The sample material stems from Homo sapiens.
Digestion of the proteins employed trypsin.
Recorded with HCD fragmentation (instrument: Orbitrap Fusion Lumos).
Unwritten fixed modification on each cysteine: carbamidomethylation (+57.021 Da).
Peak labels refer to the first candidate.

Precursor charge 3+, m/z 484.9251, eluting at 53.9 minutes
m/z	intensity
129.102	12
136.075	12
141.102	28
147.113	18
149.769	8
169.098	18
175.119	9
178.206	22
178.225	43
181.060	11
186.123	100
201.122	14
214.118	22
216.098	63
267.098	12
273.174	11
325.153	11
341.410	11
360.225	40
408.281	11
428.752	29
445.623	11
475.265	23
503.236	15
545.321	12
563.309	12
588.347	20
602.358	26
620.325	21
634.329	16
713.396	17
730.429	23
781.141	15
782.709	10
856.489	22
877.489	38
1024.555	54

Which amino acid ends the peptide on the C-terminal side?
It is lysine (K).

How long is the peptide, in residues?
The peptide is 12 residues long.

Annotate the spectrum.
a2 = 186.12; internal SQ = 216.10; y8 = 1024.56; y4 = 360.23; y7 = 877.49; y5 = 602.36; y6 = 730.43; b2 = 214.12; y10^2 = 620.33; y1 = 147.11; y6-NH3 = 713.40; y1-H2O = 129.10

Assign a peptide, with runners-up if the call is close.
NVSQFFQK[+114.0429]GGVK (99%)

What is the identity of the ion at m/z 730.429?
m/z 730.429 represents y6, namely the last 6 residues (QKGGVK), charge 1+.